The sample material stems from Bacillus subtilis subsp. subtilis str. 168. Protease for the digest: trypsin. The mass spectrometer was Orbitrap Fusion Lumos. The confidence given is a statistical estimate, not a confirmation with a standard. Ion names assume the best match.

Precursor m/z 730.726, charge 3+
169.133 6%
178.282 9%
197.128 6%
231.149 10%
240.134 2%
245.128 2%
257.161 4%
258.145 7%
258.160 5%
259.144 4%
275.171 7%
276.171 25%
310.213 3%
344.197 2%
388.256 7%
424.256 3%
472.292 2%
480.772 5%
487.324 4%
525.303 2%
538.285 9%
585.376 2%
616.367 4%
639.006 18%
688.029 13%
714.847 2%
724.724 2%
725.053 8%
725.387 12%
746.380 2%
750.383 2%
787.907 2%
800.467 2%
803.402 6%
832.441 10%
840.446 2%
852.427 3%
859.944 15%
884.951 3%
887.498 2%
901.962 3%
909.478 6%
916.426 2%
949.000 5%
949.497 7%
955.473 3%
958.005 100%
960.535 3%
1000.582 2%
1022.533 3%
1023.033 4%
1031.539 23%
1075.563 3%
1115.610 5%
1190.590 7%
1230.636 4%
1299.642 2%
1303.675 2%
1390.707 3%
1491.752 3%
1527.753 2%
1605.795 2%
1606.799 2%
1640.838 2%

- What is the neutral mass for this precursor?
  2189.156 Da, the result of (m/z minus 1.00728) times 3.

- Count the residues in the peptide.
  Residue count: 19.

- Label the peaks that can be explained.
  int(PV-CO)	169.133
int(PV)	197.128
int(FP)	245.128
y2-H2O	257.161
y2-NH3	258.145
b2-H2O	258.160
b2-NH3	259.144
y2	275.171
b2	276.171
int(PVL)	310.213
int(FPV)	344.197
y3	388.256
int(PVLN)	424.256
b4	472.292
y8²⁺	480.772
y4	487.324
int(PVLNT)	525.303
y9²⁺	538.285
b5	585.376
y5	616.367
y17³⁺	639.006
y18³⁺	688.029
precursor-H2O³⁺	724.724
precursor-NH3³⁺	725.053
precursor-NH3³⁺ isotope	725.387
y13²⁺	746.380
b14²⁺	787.907
b7	800.467
y14²⁺	803.402
y7	832.441
b15²⁺	852.427
y15²⁺	859.944
b8	887.498
b16²⁺	901.962
y16²⁺	909.478
y17-H2O²⁺	949.000
b17-H2O²⁺	949.497
y17²⁺	958.005
y8	960.535
b9	1000.582
b18²⁺	1022.533
y18-NH3²⁺	1023.033
y18²⁺	1031.539
y9	1075.563
b10	1115.610
y10	1190.590
b11	1230.636
y11	1303.675
y12	1390.707
y13	1491.752
y14	1605.795
y14 isotope	1606.799

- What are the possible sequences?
  KFPVLNTSIDDKTDEVIQK
Match probability: 99%